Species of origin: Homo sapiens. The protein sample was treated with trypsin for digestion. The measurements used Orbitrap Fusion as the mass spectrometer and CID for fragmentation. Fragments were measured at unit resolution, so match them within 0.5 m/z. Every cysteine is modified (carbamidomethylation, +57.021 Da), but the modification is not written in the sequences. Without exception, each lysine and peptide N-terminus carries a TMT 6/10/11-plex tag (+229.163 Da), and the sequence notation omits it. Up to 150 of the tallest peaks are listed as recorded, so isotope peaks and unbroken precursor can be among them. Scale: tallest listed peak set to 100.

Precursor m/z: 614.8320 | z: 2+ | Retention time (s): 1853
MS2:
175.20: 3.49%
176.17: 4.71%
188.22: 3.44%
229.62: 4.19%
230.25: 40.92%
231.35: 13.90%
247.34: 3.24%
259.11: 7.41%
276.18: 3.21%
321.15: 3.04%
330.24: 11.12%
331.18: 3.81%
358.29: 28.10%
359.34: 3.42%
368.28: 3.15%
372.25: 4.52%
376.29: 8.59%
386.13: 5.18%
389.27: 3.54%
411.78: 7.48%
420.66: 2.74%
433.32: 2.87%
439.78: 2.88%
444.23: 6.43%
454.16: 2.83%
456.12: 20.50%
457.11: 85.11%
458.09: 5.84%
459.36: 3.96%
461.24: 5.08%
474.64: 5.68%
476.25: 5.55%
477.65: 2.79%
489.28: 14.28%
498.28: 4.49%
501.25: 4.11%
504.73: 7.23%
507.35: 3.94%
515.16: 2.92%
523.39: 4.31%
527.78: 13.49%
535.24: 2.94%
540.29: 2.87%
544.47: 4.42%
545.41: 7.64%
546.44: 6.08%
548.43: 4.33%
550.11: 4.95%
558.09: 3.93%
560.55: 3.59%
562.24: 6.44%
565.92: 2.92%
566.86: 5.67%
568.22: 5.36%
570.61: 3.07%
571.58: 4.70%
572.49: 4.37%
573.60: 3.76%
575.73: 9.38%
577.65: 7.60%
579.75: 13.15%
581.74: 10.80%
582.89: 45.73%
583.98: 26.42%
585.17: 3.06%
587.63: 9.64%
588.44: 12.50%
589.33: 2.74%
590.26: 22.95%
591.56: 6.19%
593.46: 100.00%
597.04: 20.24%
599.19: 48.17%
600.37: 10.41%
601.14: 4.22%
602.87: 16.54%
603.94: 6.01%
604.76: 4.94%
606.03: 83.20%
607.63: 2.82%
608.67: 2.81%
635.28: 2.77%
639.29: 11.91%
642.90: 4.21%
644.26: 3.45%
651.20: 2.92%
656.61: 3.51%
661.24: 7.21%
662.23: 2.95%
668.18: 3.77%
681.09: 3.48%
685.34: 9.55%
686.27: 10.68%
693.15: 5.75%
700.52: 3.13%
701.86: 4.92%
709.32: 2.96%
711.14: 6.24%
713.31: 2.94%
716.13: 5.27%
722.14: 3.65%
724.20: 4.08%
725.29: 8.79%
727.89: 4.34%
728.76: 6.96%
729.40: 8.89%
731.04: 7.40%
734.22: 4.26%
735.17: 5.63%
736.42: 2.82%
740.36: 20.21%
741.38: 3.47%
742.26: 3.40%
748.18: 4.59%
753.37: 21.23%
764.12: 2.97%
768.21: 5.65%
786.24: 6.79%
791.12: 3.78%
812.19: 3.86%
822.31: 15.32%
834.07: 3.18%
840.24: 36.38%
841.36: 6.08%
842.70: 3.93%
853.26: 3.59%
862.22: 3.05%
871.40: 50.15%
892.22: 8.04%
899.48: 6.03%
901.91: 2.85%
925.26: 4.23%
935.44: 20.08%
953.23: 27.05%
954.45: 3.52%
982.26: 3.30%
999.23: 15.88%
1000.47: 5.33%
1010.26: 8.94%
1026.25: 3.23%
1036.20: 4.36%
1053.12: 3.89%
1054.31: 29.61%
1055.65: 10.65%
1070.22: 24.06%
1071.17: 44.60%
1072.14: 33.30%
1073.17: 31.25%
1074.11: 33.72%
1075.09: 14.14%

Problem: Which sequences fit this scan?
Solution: QMTYSLTR
Reliability: confident, 99%

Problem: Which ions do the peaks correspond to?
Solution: y1 = 175.20 | y2 = 276.18 | a1 = 330.24 | b1 = 358.29 | b1 isotope = 359.34 | y3 = 389.27 | a2 = 461.24 | y4 = 476.25 | b2 = 489.28 | a3 = 562.24 | b3 = 590.26 | precursor-H2O++ = 606.03 | y5 = 639.29 | y6 = 740.36 | y6 isotope = 741.38 | b4 = 753.37 | b5-H2O = 822.31 | b5 = 840.24 | b5 isotope = 841.36 | y7 = 871.40 | b6-H2O = 935.44 | b7 = 1054.31

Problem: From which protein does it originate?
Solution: Mitochondrial dicarboxylate carrier (SLC25A10, Q9UBX3), residues 71 to 78.

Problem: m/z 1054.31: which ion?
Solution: m/z 1054.31 is due to b7, that is, the first 7 residues (QMTYSLT), charge 1+.

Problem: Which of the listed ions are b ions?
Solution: b1, b2, b3, b4, b5 and b7.